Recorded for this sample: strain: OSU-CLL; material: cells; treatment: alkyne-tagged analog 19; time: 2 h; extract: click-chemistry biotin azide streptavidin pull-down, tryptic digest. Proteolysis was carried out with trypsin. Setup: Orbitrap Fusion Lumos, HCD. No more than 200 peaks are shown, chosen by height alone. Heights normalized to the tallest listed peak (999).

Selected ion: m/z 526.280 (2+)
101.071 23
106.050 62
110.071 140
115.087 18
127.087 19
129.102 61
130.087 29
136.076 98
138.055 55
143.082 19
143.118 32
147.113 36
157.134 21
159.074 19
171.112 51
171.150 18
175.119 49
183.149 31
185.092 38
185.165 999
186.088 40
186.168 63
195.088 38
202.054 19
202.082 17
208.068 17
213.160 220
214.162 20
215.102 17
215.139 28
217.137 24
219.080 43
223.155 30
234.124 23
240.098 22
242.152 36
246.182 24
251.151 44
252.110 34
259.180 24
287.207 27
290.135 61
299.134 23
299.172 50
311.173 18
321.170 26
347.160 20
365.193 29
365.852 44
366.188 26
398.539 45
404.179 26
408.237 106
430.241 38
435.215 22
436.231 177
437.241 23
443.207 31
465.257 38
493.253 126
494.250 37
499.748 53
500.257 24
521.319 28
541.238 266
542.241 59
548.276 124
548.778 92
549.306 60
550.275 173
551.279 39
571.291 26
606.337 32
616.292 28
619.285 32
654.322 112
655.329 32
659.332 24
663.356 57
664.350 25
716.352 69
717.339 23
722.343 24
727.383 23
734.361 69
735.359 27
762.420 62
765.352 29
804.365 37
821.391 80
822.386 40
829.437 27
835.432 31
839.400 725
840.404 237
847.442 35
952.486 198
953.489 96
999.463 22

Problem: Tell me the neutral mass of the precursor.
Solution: 1050.545 Da = 2 × (m/z − 1.00728).

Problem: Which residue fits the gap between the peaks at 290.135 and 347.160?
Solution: Gap: 57.025 | Match: glycine (G) | Residue mass: 57.021

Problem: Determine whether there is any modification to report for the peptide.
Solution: Modifications to report: none.

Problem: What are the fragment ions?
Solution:
mz,ion
106.050,y(1)
290.135,y(3)
347.160,y(4)
404.179,y(5)
541.238,y(6)
654.322,y(7)
839.400,y(9)
952.486,y(10)
213.160,b(2)
762.420,b(8)
430.241,b(9)++
765.352,y(8)-NH3
821.391,y(9)-H2O
185.165,a(2)
143.118,internal-LG-CO
171.112,internal-LG
185.092,internal-PS
186.088,internal-GQ
195.088,internal-HG
223.155,internal-LH-CO
242.152,internal-QL
251.151,internal-LH
252.110,internal-HGG
299.134,internal-GGPS
299.172,internal-LGQ
365.193,internal-LHGG
436.231,internal-GQLH
101.071,imm Q
110.071,imm H
186.168,a(2) M+1
214.162,b(2) M+1
542.241,y(6) M+1
655.329,y(7) M+1
840.404,y(9) M+1
953.489,y(10) M+1

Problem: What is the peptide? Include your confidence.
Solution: VLGQLHGGPSS (99%)

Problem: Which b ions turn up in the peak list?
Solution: b2, b8 and b9.

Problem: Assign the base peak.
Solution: You are looking at a(2) at m/z 185.165, which corresponds to the first 2 residues (VL), charge 1+, minus CO.